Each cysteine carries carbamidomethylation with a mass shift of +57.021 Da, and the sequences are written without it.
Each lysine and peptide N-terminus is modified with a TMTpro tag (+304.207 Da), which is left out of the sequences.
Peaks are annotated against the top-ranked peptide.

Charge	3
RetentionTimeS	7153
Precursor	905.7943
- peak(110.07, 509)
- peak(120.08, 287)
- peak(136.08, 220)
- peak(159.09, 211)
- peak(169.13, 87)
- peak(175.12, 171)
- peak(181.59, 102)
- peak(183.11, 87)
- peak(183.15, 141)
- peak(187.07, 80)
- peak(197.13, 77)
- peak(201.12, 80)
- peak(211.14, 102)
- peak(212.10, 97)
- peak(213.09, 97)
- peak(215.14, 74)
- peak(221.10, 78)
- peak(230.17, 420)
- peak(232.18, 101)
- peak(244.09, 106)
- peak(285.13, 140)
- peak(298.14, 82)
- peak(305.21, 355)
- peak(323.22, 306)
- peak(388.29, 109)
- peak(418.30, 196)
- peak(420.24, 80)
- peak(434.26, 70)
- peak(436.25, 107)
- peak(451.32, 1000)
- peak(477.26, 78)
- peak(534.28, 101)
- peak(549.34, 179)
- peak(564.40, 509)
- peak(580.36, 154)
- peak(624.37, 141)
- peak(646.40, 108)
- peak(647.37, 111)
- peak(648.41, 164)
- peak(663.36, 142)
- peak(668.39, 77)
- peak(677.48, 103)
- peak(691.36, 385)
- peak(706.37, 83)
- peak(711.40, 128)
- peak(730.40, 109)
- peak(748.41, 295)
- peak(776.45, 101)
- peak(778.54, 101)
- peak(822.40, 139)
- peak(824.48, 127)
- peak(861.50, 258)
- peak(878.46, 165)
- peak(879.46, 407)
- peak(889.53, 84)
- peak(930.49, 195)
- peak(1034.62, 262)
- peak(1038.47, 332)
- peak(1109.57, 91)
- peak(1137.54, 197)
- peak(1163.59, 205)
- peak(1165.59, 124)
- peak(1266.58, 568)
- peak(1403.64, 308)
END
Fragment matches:
| m/z | ion |
|---|---|
| 451.32 | y1 +K |
| 580.36 | y2 +E |
| 711.40 | y3 +M |
| 824.48 | y4 +L |
| 1034.62 | y6 +PI |
| 477.26 | b2 +GD |
| 691.36 | b4 +VD |
| 822.40 | b5 +M |
| 1038.47 | b7 +SE |
| 1137.54 | b8 +V |
| 1266.58 | b9 +E |
| 1403.64 | b10 +H |
| 663.36 | a4 |
| 110.07 | immonium H |
| 120.08 | immonium F |
| 305.21 | cleaved tag |
Plausible peptides:
1. GDVDMSEVEHFMPILMEK | 99%
Calculated monoisotopic mass: 2714.3615 Da; Error: -0.1 ppm; Bonds covered: 12 of 17; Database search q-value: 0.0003; Taxon: Mus musculus; Neutral mass: 2714.361 Da; Order not fixed by the main ion series: G1-D2, V3-D4, S6-E7, F11-M12, P13-I14
Another precursor seems to contribute: MLVDDIGDVTITNDGATILK (3+), giving b2 549.34, y2 564.40, b3 648.41, y3 677.48, y4 778.54, b5 878.46, b8 1163.59

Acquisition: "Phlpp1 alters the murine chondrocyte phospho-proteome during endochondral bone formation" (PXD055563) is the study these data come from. Species sampled: Mus musculus. The sample: material: chondrocytes; extract: total protein (unenriched); fraction: 02. Proteolysis: trypsin. Instrument of acquisition: Orbitrap Fusion Lumos.